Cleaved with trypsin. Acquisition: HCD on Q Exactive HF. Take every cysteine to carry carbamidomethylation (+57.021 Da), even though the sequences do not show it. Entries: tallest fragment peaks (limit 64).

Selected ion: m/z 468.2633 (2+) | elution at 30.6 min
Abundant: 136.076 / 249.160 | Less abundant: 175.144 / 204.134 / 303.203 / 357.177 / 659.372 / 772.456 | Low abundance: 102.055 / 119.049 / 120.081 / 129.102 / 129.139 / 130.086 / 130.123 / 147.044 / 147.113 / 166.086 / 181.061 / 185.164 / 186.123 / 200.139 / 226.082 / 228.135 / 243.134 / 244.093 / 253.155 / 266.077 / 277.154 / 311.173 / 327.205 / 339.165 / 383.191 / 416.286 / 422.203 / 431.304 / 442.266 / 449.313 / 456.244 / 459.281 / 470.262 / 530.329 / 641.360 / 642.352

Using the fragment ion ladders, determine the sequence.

The neutral mass is 934.512 Da for the 2+ precursor at m/z 468.2633.

y ladder, read from the C-terminal end, beginning with water plus a proton (19.018):
y1 147.113: +128.095 = K
y2 204.134: +57.021 = G
y3 303.203: +99.069 = V
y4 416.286: +113.083 = L/I
y5 530.329: +114.043 = N
y6 659.372: +129.043 = E
y7 772.456: +113.084 = L/I
Last y ion to MH+: 163.06 = Y

The matching sequence is YLENLVGK, which has a calculated mass of 934.512 Da. The masses do not tell L from I, so that choice is not read from the ladders.

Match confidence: 0.99
Interpreted peaks:
- immonium E, 102.055
- y1-H2O, 129.102
- y1-NH3, 130.086
- immonium Y, 136.076
- y1, 147.113
- y2-H2O, 186.123
- int(NL-CO), 200.139
- y2, 204.134
- int(EN-H2O), 226.082
- int(NL), 228.135
- int(LE), 243.134
- int(EN), 244.093
- a2, 249.160
- b2, 277.154
- y3, 303.203
- int(NLV), 327.205
- int(LEN-H2O), 339.165
- int(LEN), 357.177
- y4, 416.286
- int(ENLV), 456.244
- int(LENL), 470.262
- y5, 530.329
- y6-H2O, 641.360
- y6, 659.372
- y7, 772.456